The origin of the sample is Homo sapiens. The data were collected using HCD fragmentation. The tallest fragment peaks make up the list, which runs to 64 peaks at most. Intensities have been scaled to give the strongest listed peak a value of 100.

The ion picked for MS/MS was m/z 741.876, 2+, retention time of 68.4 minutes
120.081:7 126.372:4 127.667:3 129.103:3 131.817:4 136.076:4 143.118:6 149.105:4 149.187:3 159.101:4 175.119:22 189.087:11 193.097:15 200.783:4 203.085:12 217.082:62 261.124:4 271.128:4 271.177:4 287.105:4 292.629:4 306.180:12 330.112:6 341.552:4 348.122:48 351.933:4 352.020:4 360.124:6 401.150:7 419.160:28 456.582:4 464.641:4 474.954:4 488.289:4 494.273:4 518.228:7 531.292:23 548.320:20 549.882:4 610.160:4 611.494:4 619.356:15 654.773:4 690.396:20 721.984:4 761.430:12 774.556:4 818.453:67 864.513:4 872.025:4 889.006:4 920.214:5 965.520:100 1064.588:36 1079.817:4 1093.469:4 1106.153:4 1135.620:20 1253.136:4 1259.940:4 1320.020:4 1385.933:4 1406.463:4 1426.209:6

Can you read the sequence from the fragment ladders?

The precursor at m/z 741.876, charge 2+, has a neutral mass of 1481.737 Da.

y series, reading in from the C-terminus, initial value water plus a proton (19.018):
y1 175.119: +156.101 = R
y? 548.320: +373.201 = a stretch that the mass alone does not identify
y? 619.356: +71.036 = A
y? 690.396: +71.040 = A
y? 761.430: +71.034 = A
y? 818.453: +57.023 = G
y? 965.520: +147.067 = F
y? 1064.588: +99.068 = V
y? 1135.620: +71.032 = A
Step from the final y ion to the whole peptide (MH+): 347.12 = a stretch that the mass alone does not identify

The b series goes from the N-terminus, and its starting value is a proton (1.007):
b2 217.082: +216.075 = a mass that would fit D + T, or E + S
b3 348.122: +131.040 = M
b4 419.160: +71.038 = A
b5 518.228: +99.068 = V

From these steps alone: <216.075>MAVFGAAA<373.201>R.

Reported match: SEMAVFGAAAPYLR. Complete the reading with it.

SE accounts for the 216.075 gap (calc. 216.075).
PYL accounts for the 373.201 gap (calc. 373.200).
Calculated mass 1481.734 Da; observed 1481.737 Da.

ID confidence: 0.99
Interpreted peaks: {"Imm-F": 120.081, "Imm-Y": 136.076, "y1": 175.119, "a2": 189.087, "internal MA": 203.085, "b2": 217.082, "internal PY": 261.124, "y2-NH3": 271.177, "b3-H2O": 330.112, "b3": 348.122, "b4-H2O": 401.150, "b4": 419.160, "b5": 518.228, "y4-NH3": 531.292, "y4": 548.320, "y5": 619.356, "y6": 690.396, "y7": 761.430, "y8": 818.453, "y9": 965.520, "y10": 1064.588, "y11": 1135.620}